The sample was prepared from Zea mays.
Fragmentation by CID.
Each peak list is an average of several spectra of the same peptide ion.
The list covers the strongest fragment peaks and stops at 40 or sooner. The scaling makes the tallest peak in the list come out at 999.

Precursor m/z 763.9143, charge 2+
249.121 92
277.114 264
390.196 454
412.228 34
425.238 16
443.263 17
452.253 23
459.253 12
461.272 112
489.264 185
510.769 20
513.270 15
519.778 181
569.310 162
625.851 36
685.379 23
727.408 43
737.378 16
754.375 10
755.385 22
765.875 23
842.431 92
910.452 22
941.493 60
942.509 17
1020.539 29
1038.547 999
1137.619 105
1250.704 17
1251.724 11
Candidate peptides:
- FEIVPVDLTTGAHK (confident)
PTMs: none
Elemental formula: C70H111N17O21
Explained intensity: 96%
Backbone bonds with an ion: 8 of 13
Species: Zea mays
Peak annotations: 249.121: a2; 277.114: b2; 390.196: b3; 412.228: y4; 425.238: int(PVDL); 461.272: a4; 489.264: b4; 510.769: y10-H2O²⁺; 513.270: y5; 519.778: y10²⁺; 569.310: y11²⁺; 625.851: y12²⁺; 685.379: b6; 727.408: y7; 755.385: p-NH3²⁺; 842.431: y8; 941.493: y9; 942.509: y9 13C; 1020.539: y10-H2O; 1038.547: y10; 1137.619: y11; 1250.704: y12; 1251.724: y12 13C